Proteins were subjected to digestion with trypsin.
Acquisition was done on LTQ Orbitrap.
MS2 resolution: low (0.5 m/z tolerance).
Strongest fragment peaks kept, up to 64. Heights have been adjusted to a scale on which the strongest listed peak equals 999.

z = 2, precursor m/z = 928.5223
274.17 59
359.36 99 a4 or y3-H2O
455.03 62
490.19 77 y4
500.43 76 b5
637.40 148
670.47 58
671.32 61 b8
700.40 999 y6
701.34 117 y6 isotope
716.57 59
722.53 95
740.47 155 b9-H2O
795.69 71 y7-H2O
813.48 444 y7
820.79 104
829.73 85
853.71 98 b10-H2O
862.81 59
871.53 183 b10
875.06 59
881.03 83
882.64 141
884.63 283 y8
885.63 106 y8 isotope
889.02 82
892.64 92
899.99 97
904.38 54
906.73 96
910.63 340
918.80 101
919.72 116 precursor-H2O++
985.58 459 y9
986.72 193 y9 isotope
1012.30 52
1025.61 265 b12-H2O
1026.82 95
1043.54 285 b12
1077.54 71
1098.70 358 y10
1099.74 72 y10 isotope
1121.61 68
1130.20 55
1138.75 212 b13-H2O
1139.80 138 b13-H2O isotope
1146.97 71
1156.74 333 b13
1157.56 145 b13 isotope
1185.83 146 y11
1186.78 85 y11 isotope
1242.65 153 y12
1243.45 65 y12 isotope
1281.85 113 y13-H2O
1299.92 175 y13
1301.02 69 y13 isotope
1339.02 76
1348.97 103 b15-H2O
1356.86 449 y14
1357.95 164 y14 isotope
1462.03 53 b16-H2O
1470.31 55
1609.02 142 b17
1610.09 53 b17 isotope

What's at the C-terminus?
K = lysine.

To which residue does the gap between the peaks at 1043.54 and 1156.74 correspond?
The peaks are 113.20 apart, matching leucine or isoleucine (L/I) with residue mass 113.08.

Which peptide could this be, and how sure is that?
LSDALGGGSLTALPIIETK 99%